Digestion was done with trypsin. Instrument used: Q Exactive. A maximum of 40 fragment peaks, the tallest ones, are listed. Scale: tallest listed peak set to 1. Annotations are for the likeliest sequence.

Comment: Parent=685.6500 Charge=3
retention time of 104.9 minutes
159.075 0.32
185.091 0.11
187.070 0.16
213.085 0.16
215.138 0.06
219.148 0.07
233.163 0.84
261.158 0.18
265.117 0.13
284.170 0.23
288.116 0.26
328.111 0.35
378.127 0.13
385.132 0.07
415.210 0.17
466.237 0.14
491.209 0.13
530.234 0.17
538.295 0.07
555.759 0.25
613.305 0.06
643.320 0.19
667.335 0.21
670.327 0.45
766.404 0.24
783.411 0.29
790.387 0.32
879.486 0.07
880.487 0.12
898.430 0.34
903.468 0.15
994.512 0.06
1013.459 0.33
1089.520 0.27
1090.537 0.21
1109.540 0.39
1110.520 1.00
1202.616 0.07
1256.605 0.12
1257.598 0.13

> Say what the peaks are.
159.075 = b2, 284.170 = y2, 288.116 = b3, 415.210 = y3, 530.234 = y4, 643.320 = y5, 790.387 = y6, 903.468 = y7, 1202.616 = y10

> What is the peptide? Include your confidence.
TGEYEDGTLGEIFLDMHK [very high]

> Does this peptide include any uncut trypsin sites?
Zero.

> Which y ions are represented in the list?
y2, y3, y4, y5, y6, y7 and y10.